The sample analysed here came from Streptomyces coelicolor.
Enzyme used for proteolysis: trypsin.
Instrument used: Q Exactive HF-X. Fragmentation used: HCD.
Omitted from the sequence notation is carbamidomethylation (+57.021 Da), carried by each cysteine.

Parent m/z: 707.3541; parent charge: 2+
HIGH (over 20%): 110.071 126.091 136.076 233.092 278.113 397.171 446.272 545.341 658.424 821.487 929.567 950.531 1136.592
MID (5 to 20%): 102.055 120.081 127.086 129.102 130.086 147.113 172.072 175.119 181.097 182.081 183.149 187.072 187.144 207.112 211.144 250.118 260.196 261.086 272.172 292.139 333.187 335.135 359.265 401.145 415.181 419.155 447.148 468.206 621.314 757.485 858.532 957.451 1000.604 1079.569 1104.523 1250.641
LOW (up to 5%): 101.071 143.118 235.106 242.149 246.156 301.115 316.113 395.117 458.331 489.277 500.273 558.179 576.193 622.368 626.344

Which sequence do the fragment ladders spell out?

A precursor at m/z 707.3541 with charge 2+ means a neutral mass of 1412.694 Da.

The y series is read from the C-terminus and starts from water plus a proton (19.018):
y1 175.119: +156.101 = R
y2 246.156: +71.037 = A
y3 333.187: +87.031 = S
y4 446.272: +113.085 = L/I
y5 545.341: +99.069 = V
y6 658.424: +113.083 = L/I
y7 821.487: +163.063 = Y
y8 950.531: +129.044 = E
y9 1079.569: +129.038 = E
y10 1136.592: +57.023 = G
y11 1250.641: +114.049 = N
Gap between the last y ion and the whole peptide (MH+): 163.06 = Y

With a proton (1.007) as the starting point, the b ladder from the N-terminus reads:
b2 278.113: +277.106 = a gap (could be N + Y, in either order)
b3 335.135: +57.022 = G

The peptide comes out as YNGEEYLVLSAR, calculated mass 1412.694 Da. Telling L from I takes more than these masses.

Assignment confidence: 99%
Assigned peaks:
| m/z | ion |
|---|---|
| 175.119 | y1+ |
| 246.156 | y2+ |
| 333.187 | y3+ |
| 446.272 | y4+ |
| 545.341 | y5+ |
| 658.424 | y6+ |
| 821.487 | y7+ |
| 950.531 | y8+ |
| 1079.569 | y9+ |
| 1136.592 | y10+ |
| 1250.641 | y11+ |
| 278.113 | b2+ |
| 335.135 | b3+ |
| 261.086 | b2-NH3+ |
| 447.148 | b4-NH3+ |
| 576.193 | b5-NH3+ |
| 250.118 | a2+ |
| 172.072 | int(NG) |
| 187.072 | int(GE) |
| 301.115 | int(NGE) |
| 316.113 | int(GEE) |
| 102.055 | imm(E) |
| 136.076 | imm(Y) |